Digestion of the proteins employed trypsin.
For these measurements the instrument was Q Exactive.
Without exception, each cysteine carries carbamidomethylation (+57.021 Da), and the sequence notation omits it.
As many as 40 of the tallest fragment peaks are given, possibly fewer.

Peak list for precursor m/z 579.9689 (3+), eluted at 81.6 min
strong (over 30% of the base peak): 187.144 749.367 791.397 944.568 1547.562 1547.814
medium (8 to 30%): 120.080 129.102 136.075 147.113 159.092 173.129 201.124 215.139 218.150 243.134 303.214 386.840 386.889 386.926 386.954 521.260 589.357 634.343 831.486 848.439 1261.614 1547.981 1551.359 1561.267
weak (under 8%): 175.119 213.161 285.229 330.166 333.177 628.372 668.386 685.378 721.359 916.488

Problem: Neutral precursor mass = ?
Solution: Taking the proton mass 1.00728 off the m/z and then multiplying by 3 gives 1736.885 Da.

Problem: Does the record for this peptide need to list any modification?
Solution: Negative.

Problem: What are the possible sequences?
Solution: DKYDVVAVVDLSTDAK
Reliability: 0.99

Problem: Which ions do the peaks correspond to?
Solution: 129.102 = y1-H2O; 136.075 = imm(Y); 147.113 = y1; 201.124 = y2-NH3; 218.150 = y2; 333.177 = y3; 521.260 = y5; 634.343 = y6; 749.367 = y7; 791.397 = b7; 848.439 = y8